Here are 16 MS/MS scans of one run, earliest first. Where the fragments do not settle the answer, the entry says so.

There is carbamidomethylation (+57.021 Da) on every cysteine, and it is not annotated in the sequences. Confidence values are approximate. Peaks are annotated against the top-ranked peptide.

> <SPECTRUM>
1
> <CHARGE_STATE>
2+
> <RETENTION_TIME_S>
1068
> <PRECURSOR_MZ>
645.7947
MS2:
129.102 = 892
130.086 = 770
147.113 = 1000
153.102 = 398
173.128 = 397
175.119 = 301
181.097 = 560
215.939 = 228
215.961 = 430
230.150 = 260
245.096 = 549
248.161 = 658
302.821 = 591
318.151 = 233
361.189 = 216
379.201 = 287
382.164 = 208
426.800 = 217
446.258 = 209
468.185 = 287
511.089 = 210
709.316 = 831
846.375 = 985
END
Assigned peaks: {"y1": 147.11, "y8": 846.38, "y1-H2O": 129.10, "y7": 709.32, "y1-NH3": 130.09, "y2": 248.16, "int. PM(+15.99)": 245.10, "a2": 173.13, "y3": 379.20, "y2-H2O": 230.15, "y3-H2O": 361.19}
Candidate peptides:
  LSPM(+15.99)HGTGDMTK 90%

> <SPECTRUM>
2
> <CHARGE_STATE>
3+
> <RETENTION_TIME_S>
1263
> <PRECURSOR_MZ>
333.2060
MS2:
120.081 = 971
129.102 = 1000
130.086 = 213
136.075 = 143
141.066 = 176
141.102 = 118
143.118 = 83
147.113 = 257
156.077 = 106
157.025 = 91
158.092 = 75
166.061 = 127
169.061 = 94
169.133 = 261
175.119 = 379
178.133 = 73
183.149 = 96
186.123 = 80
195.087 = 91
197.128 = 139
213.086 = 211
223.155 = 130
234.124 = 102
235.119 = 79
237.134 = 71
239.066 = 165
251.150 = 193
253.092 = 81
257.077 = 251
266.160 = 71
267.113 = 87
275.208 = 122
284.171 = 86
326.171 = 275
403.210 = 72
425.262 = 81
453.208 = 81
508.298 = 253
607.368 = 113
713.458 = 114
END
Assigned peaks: {"y1-H2O": 129.10, "y1": 147.11, "y1-NH3": 130.09, "y2": 275.21, "y6": 713.46, "a2": 143.12}
Candidate peptides:
  VANPDLIKK 90%

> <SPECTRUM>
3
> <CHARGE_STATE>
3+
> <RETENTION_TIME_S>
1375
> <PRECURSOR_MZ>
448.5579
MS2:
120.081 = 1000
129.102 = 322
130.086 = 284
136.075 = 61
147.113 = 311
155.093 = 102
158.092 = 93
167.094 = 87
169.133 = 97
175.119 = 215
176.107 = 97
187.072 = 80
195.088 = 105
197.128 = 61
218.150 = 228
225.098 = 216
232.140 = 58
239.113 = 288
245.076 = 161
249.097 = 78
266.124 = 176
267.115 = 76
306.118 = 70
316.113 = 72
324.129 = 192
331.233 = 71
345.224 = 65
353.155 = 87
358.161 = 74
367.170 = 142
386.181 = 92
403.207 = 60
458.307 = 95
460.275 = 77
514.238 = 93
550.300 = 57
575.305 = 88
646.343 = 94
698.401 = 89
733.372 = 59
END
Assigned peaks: {"imm(F)": 120.08, "y1-H2O": 129.10, "y1": 147.11, "int. TH": 239.11, "y1-NH3": 130.09, "y2": 218.15, "int. HQ": 266.12, "int. DE": 245.08, "int. THQ": 367.17, "y6": 646.34, "b4": 514.24, "b3": 386.18, "y5": 575.31, "int. AD": 187.07, "y4": 460.28, "int. DEL": 358.16, "int. ADE": 316.11, "y3": 331.23, "y7": 733.37}
Candidate peptides:
  FTHQPSADELAK 99%

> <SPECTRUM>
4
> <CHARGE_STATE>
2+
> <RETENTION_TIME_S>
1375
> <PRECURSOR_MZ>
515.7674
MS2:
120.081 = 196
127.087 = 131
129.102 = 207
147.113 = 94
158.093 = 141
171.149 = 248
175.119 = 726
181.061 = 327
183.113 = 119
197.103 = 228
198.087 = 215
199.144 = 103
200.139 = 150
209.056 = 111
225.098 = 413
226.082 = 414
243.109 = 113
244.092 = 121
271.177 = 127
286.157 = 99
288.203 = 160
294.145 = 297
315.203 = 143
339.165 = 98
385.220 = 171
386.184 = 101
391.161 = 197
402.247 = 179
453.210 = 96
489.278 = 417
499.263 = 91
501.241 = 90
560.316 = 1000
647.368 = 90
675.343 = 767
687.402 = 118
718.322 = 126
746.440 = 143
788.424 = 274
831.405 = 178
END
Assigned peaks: {"y5": 560.32, "y6": 675.34, "y1": 175.12, "y4": 489.28, "b2-NH3": 226.08, "b2-H2O": 225.10, "y7": 788.42, "y3": 402.25, "y3-NH3": 385.22, "y2": 288.20, "y1-NH3": 158.09, "y2-NH3": 271.18, "b2": 243.11, "b3-NH3": 339.17, "b4-H2O": 453.21}
Candidate peptides:
  QNLDASNIR 99%

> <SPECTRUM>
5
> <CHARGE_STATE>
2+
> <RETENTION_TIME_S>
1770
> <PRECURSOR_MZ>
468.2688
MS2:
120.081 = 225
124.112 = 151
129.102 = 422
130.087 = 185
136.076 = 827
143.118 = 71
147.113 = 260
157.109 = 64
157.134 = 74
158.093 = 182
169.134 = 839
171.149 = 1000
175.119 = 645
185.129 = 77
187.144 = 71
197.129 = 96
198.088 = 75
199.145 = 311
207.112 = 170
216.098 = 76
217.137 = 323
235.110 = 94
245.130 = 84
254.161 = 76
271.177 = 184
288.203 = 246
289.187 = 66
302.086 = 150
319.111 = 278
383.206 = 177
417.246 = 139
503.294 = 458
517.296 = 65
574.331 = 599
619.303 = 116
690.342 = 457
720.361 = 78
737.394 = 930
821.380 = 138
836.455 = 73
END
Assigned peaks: {"a2": 171.15, "y7": 737.39, "imm(Y)": 136.08, "y1": 175.12, "y6": 574.33, "y5": 503.29, "b2": 199.15, "y2": 288.20, "y2-NH3": 271.18, "y1-NH3": 158.09, "int. YA-CO": 207.11, "int. YA": 235.11, "y7-NH3": 720.36, "int. AL": 185.13, "int. AGS": 216.10, "int. AGS-H2O": 198.09, "int. AL-CO": 157.13, "y8": 836.46, "y1-H2O": 157.11}
Candidate peptides:
  VVYAGSALR 99%

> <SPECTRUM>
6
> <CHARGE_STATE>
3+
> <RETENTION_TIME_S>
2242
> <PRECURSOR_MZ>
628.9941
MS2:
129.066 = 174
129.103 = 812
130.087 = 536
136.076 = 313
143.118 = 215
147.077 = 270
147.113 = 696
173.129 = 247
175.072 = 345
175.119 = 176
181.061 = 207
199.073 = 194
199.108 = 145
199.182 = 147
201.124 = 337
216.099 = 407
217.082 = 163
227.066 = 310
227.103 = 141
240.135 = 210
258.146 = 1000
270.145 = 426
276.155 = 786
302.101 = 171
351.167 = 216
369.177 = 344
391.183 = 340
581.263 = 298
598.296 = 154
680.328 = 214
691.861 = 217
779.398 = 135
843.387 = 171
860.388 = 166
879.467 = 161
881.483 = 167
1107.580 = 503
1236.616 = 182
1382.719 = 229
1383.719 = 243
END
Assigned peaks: {"y2-H2O": 258.15, "y1-H2O": 129.10, "y2": 276.16, "y1": 147.11, "y1-NH3": 130.09, "b3-H2O": 270.15, "b2": 175.07, "y3": 391.18, "a2": 147.08, "y12 isotope": 1383.72, "y12": 1382.72, "y12++": 691.86, "int. PESQR": 598.30}
Candidate peptides:
  SSISQPESQRPLAIDEK 90%

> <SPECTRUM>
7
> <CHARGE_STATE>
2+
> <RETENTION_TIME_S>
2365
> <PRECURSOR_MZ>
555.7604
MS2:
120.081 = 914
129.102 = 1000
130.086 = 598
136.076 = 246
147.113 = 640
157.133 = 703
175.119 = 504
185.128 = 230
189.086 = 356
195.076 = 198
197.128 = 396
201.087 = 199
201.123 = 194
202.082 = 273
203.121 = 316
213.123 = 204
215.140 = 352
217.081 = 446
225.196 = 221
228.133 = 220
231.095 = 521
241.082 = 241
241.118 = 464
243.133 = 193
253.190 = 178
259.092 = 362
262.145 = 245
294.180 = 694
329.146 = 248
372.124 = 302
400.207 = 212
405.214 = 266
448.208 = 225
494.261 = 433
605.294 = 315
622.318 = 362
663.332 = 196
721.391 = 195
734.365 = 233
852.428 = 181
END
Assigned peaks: {"y1-H2O": 129.10, "imm(F)": 120.08, "y2": 294.18, "y1": 147.11, "y1-NH3": 130.09, "a2": 231.10, "y4": 494.26, "b2": 259.09, "y5": 622.32, "y5-NH3": 605.29, "b3-H2O": 372.12, "y3-H2O": 405.21, "int. QAE": 329.15, "b2-H2O": 241.08, "int. VQ": 228.13, "int. AE": 201.09, "y6": 721.39, "y7": 852.43}
Candidate peptides:
  EEMVQAEFK 99%

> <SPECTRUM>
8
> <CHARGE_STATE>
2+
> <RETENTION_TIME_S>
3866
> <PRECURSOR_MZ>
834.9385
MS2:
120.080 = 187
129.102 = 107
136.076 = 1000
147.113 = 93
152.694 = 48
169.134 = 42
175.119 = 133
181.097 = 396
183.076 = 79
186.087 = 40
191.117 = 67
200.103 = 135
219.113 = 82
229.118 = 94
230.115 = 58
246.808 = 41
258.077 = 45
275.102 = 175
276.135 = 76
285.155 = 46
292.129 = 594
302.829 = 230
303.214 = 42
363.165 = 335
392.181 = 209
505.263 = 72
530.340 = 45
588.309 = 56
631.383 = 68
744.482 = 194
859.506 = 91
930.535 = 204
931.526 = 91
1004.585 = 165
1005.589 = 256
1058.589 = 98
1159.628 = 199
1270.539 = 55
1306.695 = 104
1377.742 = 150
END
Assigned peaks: {"imm(Y)": 136.08, "b2": 292.13, "b3": 363.17, "y8": 930.54, "y10": 1159.63, "y6": 744.48, "imm(F)": 120.08, "b2-NH3": 275.10, "y12": 1377.74, "int. QA": 200.10, "y1-H2O": 129.10, "y11": 1306.70, "y9": 1058.59, "int. DL": 229.12, "y1": 147.11, "y7": 859.51, "int. AF": 219.11, "y5": 631.38, "int. AF-CO": 191.12, "y4": 530.34, "y2": 303.21}
Candidate peptides:
  YQAFTQADLTNLRK 99%

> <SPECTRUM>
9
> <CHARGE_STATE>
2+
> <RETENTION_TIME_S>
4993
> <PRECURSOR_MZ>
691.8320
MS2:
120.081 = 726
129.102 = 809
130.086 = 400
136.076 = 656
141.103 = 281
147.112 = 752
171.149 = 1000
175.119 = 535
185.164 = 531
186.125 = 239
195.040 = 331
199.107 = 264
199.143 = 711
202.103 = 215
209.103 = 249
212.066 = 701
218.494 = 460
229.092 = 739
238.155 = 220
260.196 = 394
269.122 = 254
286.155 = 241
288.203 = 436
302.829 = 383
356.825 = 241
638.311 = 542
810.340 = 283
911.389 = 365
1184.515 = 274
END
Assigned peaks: {"a2": 171.15, "imm(F)": 120.08, "b2": 199.14, "y6": 638.31, "y1": 175.12, "y9": 911.39, "y11": 1184.52}
Candidate peptides:
  VVLCTGDMGFGAR 90%

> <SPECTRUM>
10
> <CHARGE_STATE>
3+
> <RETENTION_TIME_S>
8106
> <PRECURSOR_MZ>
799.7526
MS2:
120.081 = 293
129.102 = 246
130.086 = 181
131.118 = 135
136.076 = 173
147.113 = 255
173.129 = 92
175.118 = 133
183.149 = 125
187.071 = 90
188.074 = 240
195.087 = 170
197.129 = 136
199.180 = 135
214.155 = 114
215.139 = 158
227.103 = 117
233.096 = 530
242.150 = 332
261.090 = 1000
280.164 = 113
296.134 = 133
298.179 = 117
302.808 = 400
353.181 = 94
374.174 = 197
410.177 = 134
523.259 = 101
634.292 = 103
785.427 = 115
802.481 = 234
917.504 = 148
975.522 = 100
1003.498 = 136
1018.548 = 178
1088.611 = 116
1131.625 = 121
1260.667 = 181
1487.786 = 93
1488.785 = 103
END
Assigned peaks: {"b2": 261.09, "a2": 233.10, "int. LQ": 242.15, "y1": 147.11, "y1-H2O": 129.10, "y7": 802.48, "b3": 374.17, "y11": 1260.67, "y1-NH3": 130.09, "y9": 1018.55, "int. GH": 195.09, "int. IT": 215.14, "y8": 917.50, "int. IT-H2O": 197.13, "int. TGHN": 410.18, "int. TGH": 296.13, "y10": 1131.63, "int. LQ-CO": 214.16, "y13 isotope": 1488.79, "y13": 1487.79, "int. DA": 187.07}
Candidate peptides:
  MELQITGHNIELTDALRDTVK 90%

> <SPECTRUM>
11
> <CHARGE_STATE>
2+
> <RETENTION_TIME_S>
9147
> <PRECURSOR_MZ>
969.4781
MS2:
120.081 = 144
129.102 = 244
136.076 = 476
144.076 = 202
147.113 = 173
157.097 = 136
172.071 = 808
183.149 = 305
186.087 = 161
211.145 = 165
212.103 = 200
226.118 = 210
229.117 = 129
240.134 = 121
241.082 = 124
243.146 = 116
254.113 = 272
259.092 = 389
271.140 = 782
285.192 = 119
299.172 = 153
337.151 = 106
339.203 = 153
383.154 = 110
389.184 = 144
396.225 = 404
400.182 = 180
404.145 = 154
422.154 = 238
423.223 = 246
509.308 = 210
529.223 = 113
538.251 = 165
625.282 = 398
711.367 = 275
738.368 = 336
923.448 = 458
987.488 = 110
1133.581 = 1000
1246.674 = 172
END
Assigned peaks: {"y10": 1133.58, "b2": 172.07, "b3": 271.14, "imm(Y)": 136.08, "y8": 923.45, "int. PIGQ": 396.23, "y5": 625.28, "int. EE": 259.09, "y6": 738.37, "int. LP-CO": 183.15, "b3-NH3": 254.11, "y3": 423.22, "y1-H2O": 129.10, "int. EEY": 422.15, "int. PIGQL": 509.31, "a2": 144.08, "b4": 400.18, "y1": 147.11, "y11": 1246.67, "int. LP": 211.15, "y4": 538.25, "int. GQ": 186.09, "int. EEY-H2O": 404.15, "int. IGQ": 299.17, "imm(F)": 120.08, "int. GV": 157.10, "int. VE": 229.12, "int. EE-H2O": 241.08, "a3": 243.15, "b5": 529.22, "b4-NH3": 383.15}
Candidate peptides:
  NGVEEYLPIGQLSDFEK 99%

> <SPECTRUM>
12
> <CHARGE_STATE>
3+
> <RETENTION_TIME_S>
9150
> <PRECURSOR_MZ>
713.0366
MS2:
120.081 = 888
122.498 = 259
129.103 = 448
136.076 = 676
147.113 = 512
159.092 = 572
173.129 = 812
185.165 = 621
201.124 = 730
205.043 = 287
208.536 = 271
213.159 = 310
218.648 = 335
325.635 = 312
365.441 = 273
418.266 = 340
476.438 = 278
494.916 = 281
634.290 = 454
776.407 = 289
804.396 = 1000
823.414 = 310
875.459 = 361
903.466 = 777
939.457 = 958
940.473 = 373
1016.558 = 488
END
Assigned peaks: {"b7": 804.40, "b8": 903.47, "y4-NH3++": 201.12, "imm(Y)": 136.08, "y1": 147.11, "b9": 1016.56, "b5": 634.29, "y1-H2O": 129.10, "y4": 418.27, "a7": 776.41}
Candidate peptides:
  RDQAYIGVLVDDLCTLGTK 90%

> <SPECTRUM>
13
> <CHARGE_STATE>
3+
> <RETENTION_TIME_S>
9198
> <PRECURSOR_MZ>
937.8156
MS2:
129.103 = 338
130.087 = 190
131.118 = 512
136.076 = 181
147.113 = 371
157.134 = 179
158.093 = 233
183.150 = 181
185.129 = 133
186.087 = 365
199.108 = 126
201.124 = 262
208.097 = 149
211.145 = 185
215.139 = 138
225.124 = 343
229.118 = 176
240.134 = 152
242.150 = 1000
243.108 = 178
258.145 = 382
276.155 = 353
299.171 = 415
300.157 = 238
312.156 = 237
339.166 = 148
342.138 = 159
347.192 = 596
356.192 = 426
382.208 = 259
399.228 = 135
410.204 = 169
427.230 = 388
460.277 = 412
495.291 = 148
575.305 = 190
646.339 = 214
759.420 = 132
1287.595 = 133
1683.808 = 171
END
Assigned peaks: {"b2": 242.15, "y3": 347.19, "b3": 356.19, "int. NAI": 299.17, "y4": 460.28, "b4": 427.23, "y2-H2O": 258.15, "y1": 147.11, "int. NA": 186.09, "y2": 276.16, "b2-NH3": 225.12, "y1-H2O": 129.10, "int. DI-CO": 201.12, "int. LAD": 300.16, "int. NA-CO": 158.09, "y6": 646.34, "y5": 575.31, "y1-NH3": 130.09, "int. PL": 211.15, "int. PL-CO": 183.15, "imm(Y)": 136.08, "int. AI-CO": 157.13, "int. QN": 243.11, "int. DI": 229.12, "b4-NH3": 410.20, "b3-NH3": 339.17, "int. AI": 185.13, "y7": 759.42}
Candidate peptides:
  LQNAIEPLWENRPNYDVLADIAEK 90%

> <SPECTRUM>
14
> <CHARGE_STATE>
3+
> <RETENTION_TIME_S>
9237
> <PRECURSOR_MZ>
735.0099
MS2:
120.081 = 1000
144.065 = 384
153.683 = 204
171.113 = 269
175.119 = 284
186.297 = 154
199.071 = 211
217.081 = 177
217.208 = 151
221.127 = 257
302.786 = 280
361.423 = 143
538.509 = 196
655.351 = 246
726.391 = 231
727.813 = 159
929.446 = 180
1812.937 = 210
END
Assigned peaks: {"imm(F)": 120.08, "y1": 175.12, "y5": 655.35, "y6": 726.39, "b2-H2O": 199.07, "y16++": 929.45, "b2": 217.08}
Candidate peptides:
  DTETESRLDDLSDAFSVFR 90%

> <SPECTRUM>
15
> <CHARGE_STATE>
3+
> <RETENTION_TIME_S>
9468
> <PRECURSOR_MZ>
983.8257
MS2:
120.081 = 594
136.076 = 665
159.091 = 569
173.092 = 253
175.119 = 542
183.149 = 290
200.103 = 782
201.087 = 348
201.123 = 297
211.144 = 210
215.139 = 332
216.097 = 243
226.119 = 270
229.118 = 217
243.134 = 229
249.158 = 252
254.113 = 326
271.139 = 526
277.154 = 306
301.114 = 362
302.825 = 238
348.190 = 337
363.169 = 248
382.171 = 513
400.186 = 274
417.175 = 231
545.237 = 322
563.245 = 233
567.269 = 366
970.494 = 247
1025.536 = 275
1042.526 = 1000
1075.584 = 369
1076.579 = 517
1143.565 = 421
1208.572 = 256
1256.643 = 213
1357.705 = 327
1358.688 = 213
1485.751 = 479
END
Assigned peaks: {"y8": 1042.53, "int. AQ": 200.10, "imm(Y)": 136.08, "imm(F)": 120.08, "y1": 175.12, "int. AAQ": 271.14, "b4-H2O": 382.17, "y13": 1485.75, "y9": 1143.57, "y4": 567.27, "int. EGN": 301.11, "b2": 201.09, "int. TI": 215.14, "y11": 1357.71, "b3-H2O": 254.11, "b5-H2O": 545.24, "b4": 400.19, "int. PQ": 226.12, "a2": 173.09, "int. AQY": 363.17, "b5": 563.25, "int. LE": 243.13, "y10": 1256.64}
Candidate peptides:
  EAAQYVLEGNEFLGATITPQHLMFNR 90%

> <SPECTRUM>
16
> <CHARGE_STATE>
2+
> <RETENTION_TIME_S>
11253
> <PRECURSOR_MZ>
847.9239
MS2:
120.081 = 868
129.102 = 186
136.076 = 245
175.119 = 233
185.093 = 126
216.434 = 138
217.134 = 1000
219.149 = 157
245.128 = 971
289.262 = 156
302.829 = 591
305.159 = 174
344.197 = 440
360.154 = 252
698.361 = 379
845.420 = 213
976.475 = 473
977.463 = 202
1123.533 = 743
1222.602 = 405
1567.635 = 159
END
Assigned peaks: {"int. PF-CO": 217.13, "int. PF": 245.13, "imm(F)": 120.08, "y9": 1123.53, "y8": 976.48, "int. PFV": 344.20, "y10": 1222.60, "y6": 698.36, "int. DPF": 360.15, "imm(Y)": 136.08, "y7": 845.42, "y2-NH3": 305.16}
Candidate peptides:
  LDPFVFMFGVGYRF 75%
  IDPFVFMFGVGYRF 15%
I/L variants: identical fragment masses.

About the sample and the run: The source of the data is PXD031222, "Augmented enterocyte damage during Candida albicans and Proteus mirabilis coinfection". The study covers Candida albicans and Proteus mirabilis HI4320. Enzymatic digestion was performed using trypsin. The instrument used was Q Exactive HF.